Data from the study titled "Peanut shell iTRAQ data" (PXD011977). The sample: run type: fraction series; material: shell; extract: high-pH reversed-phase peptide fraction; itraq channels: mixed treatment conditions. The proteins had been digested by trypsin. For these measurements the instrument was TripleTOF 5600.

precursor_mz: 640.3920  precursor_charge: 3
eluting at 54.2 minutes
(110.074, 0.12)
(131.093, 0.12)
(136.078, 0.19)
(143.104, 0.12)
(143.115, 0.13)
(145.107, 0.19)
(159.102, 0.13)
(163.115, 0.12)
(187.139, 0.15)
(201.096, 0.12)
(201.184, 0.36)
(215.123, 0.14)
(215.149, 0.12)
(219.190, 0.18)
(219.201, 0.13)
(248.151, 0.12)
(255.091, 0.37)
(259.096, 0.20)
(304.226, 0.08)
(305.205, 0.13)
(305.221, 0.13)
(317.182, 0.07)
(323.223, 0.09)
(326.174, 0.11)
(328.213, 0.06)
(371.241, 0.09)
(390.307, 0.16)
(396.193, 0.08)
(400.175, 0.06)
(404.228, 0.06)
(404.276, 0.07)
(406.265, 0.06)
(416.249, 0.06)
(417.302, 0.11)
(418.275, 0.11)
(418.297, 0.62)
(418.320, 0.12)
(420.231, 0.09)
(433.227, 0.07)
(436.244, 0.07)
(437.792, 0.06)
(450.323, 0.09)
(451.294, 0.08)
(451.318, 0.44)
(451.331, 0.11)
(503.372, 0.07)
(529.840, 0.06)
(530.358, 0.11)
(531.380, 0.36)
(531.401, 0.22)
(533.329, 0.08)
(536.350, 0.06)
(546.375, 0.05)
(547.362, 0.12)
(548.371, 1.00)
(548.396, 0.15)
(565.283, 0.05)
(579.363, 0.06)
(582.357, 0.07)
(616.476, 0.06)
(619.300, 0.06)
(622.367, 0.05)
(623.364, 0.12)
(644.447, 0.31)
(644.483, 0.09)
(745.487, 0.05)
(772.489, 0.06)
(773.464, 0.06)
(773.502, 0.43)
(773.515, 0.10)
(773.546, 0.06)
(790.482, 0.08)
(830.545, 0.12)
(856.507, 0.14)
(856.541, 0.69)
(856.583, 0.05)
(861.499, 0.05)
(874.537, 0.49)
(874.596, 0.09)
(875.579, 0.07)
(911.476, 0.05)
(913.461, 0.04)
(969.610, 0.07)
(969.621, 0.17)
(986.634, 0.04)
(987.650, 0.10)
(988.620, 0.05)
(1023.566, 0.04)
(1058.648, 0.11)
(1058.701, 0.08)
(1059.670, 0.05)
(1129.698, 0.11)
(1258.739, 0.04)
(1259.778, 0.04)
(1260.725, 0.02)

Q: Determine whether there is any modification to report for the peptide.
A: The answer is yes: an iTRAQ 8-plex tag on the N-terminus and an iTRAQ 8-plex tag on K12.

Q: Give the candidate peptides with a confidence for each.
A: (itraq8)-ILLETLAAELPK(itraq8)
How sure: secure, 99%

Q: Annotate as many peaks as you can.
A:
y1	451.318
y2	548.371
b1	418.297
b2	531.380
b4	773.502
b6	987.650
b8	1129.698
b9	1258.739
y2-H2O	530.358
y4-H2O	772.489
y4-NH3	773.464
b5-H2O	856.541
b6-H2O	969.621
a1	390.307
a3	616.476